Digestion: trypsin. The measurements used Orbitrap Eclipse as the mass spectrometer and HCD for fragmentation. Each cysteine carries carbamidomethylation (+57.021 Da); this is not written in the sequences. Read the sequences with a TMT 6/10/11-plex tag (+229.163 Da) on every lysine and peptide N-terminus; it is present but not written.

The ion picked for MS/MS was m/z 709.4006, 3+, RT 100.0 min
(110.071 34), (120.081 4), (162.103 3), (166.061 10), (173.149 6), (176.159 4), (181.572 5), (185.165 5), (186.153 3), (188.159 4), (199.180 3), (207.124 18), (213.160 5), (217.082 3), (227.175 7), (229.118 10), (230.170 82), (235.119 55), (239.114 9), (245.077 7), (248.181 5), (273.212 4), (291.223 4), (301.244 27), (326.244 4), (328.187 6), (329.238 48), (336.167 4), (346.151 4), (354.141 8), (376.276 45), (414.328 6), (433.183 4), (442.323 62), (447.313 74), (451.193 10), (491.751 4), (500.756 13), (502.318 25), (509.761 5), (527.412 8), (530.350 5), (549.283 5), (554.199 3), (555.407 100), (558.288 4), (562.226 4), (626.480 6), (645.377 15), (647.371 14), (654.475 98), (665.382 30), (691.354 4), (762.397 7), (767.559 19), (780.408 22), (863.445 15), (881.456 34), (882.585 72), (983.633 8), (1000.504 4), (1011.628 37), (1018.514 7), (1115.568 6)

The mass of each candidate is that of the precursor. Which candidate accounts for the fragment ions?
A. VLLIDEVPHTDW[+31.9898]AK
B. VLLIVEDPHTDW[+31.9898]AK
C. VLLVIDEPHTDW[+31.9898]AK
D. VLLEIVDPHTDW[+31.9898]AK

Final answer: C, VLLVIDEPHTDW[+31.9898]AK.

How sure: 90%
Marked peaks: b3+ at 555.407 | b4+ at 654.475 | intact tag at 230.170 | y2+ at 447.313 | b6+ at 882.585 | b2+ at 442.323 | int PH at 235.119 | b1+ at 329.238 | y1+ at 376.276 | b7+ at 1011.628 | y5+ at 881.456 | immonium H at 110.071 | y3+ at 665.382 | a1+ at 301.244 | y4+ at 780.408 | b5+ at 767.559 | int PH-CO at 207.124 | y5-H2O+ at 863.445 | y3-H2O+ at 647.371 | y6-H2O++ at 500.756 | int PHTD at 451.193 | int ID at 229.118 | int HT at 239.114 | a7+ at 983.633 | a3+ at 527.412 | int HTD at 354.141 | y6+ at 1018.514 | int LL at 227.175 | int DE at 245.077 | y4-H2O+ at 762.397 | y7+ at 1115.568 | a2+ at 414.328 | a4+ at 626.480 | int VID at 328.187 | int LV-CO at 185.165 | int LV at 213.160 | y7-H2O++ at 549.283 | y6++ at 509.761 | y6-H2O+ at 1000.504 | y7++ at 558.288 | int LLV at 326.244 | int PHT at 336.167 | int TD at 217.082 | int LL-CO at 199.180